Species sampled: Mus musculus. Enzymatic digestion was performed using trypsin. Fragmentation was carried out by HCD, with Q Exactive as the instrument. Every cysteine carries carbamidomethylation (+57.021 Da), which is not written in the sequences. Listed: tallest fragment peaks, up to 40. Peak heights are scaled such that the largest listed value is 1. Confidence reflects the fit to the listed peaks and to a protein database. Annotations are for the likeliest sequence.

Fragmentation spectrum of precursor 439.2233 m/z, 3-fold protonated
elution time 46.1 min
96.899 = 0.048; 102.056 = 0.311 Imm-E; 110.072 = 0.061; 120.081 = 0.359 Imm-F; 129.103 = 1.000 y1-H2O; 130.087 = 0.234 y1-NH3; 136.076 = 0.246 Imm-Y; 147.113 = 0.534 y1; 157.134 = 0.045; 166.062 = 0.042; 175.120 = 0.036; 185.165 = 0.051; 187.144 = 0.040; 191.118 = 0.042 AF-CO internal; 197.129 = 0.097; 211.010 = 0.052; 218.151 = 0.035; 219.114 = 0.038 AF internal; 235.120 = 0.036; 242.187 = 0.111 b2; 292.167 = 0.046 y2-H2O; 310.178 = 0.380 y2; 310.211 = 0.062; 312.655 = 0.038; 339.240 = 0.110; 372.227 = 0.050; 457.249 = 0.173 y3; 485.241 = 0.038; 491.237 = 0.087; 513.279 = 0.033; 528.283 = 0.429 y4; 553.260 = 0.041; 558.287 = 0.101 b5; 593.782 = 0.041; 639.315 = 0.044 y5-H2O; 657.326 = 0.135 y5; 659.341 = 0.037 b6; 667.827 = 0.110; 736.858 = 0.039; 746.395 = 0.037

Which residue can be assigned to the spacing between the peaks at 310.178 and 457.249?
The gap is 147.071, which matches phenylalanine (F), residue mass 147.068.

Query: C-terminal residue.
Lysine (K)

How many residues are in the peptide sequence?
It has 11 residues.

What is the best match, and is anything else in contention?
#1 LKSDNTEAFYK (prob. 99%)

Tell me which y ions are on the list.
y1, y2, y3, y4 and y5.

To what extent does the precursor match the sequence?
Referenced to the computed m/z of 439.2225, the error is +1.9 ppm.

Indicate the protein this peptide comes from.
DnaJ homolog subfamily C member 3 (Dnajc3, Q91YW3), residues 217 to 227.

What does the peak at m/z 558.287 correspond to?
m/z 558.287 represents b5, namely the first 5 residues (LKSDN), charge 1+.